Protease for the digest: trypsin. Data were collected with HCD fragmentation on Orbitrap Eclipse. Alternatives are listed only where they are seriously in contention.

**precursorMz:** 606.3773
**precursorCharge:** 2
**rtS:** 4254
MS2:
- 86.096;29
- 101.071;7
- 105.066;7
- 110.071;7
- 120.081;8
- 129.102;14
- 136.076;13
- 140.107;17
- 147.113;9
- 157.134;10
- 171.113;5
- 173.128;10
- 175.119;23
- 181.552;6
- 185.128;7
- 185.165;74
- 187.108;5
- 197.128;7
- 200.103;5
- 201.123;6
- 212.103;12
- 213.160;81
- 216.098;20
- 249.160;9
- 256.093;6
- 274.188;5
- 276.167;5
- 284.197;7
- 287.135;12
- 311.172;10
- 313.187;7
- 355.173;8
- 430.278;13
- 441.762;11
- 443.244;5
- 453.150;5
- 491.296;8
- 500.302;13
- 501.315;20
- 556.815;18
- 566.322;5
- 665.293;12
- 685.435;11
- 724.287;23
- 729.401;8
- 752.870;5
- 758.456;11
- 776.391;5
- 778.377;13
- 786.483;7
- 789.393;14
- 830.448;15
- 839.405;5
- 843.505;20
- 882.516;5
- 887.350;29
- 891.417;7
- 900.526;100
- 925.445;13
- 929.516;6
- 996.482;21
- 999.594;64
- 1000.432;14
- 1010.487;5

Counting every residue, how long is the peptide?
Residues: 12.

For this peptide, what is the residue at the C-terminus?
It is arginine (R).

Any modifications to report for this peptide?
Yes. To be listed: propionylation on K7.

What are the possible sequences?
1) VLVGGTK[Propionyl]AGVVR	0.90

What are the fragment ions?
900.526 [y9]; 213.160 [b2]; 185.165 [a2]; 999.594 [y10]; 86.096 [imm. L/I]; 175.119 [y1]; 843.505 [y8]; 501.315 [y5]; 216.098 [internal-GGT]; 500.302 [y10 2+]; 430.278 [y4]; 685.435 [y6]; 441.762 [y9-H2O 2+]; 491.296 [y10-H2O 2+]; 313.187 [internal-K[Propionyl]AG]; 786.483 [y7]; 882.516 [y9-H2O]; 274.188 [y2]

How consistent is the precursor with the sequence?
Calc. m/z 606.3772, error +0.2 ppm.

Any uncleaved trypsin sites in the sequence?
There are none.